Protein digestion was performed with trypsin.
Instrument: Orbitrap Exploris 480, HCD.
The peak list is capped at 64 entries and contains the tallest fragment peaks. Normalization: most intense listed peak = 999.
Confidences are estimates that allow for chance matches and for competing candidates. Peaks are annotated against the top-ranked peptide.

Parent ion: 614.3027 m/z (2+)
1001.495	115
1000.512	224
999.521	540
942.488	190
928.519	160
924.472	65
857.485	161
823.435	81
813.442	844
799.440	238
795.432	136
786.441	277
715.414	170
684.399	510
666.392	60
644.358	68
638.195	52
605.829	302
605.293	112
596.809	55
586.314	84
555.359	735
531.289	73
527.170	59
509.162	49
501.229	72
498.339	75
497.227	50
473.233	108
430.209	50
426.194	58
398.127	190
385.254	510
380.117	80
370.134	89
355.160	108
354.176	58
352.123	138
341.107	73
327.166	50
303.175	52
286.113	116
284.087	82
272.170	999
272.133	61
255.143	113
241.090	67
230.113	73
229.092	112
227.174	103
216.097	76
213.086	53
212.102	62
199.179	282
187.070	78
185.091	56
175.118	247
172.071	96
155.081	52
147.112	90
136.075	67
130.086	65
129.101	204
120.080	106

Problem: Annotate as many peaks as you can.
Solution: 175.118 [y1], 272.170 [y2], 385.254 [y3], 498.339 [y4], 555.359 [y5], 684.399 [y6], 813.442 [y7], 942.488 [y8], 229.092 [b3], 286.113 [b4], 255.143 [y2-NH3], 666.392 [y6-H2O], 795.432 [y7-H2O], 924.472 [y8-H2O], 398.127 [b5-NH3], 527.170 [b6-NH3], 605.293 [p-H2O++], 172.071 [internal GN], 187.070 [internal GE], 199.179 [internal II-CO], 227.174 [internal II]

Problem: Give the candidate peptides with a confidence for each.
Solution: GGNGEEEGIIPR
Probability: 0.99

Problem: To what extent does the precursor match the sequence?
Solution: theoretical_mz=614.3018; error=+1.4 ppm.

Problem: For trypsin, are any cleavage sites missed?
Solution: The peptide contains none.

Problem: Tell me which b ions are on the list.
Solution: b3 and b4.